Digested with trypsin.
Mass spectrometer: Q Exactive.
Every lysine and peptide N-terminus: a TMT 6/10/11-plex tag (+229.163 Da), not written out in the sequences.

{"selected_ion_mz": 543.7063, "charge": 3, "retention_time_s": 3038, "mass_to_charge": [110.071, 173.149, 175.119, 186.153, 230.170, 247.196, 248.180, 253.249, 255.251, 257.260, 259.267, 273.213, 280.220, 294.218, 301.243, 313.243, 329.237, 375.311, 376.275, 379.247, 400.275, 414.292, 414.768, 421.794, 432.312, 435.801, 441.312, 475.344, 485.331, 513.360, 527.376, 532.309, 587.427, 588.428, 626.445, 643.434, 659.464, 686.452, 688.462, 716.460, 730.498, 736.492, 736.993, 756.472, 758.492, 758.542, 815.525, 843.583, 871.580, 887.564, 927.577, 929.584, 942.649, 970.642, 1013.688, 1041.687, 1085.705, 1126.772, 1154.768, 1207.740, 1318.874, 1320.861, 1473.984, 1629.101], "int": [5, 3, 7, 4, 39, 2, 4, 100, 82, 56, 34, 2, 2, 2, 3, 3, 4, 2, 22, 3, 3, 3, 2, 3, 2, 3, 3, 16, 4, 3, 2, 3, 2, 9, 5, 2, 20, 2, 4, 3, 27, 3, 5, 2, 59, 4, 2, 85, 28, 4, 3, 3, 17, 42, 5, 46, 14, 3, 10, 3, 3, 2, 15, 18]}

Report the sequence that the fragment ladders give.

A precursor at m/z 543.7063 with charge 3+ means a neutral mass of 1628.097 Da.

y series from the C-terminal end, starting value H2O + H+ (19.018):
y1 376.275: +357.257 = K(+229.16)
y2 475.344: +99.069 = V
y3 588.428: +113.084 = L/I
y4 659.464: +71.036 = A
The gap from the last y ion to the whole peptide (MH+) is 969.64, which corresponds to a gap of unknown composition

Here is the b series, read from the N-terminus and starting from a proton (1.007):
b1 587.427: +586.420 = K(+229.16) with the terminal +229.16
b3 758.492: +171.065 = a gap (could be G + N, in either order)
b4 871.580: +113.088 = L/I
b5 970.642: +99.062 = V
b6 1041.687: +71.045 = A
b7 1154.768: +113.081 = L/I
What is left from the last b ion to MH+ less water: 456.33 = a gap (could be K(+229.16) + V, in either order)

Together the steps give K[gap 171.065]LVALVK, with each open stretch written as its mass. Mass does not tell L from I, so L stands for either.

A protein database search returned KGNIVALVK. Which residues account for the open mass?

171.065: GN, 171.064 by calculation
The whole peptide comes to 1628.096 Da, against 1628.097 measured.

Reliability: confident, 99%
Fragment ions: 376.275 y1; 475.344 y2; 588.428 y3; 659.464 y4; 587.427 b1; 294.218 b1++; 758.492 b3; 871.580 b4; 970.642 b5; 1041.687 b6; 1154.768 b7; 730.498 a3; 843.583 a4; 942.649 a5; 1013.688 a6; 1126.772 a7; 1629.101 precursor; 230.170 intact tag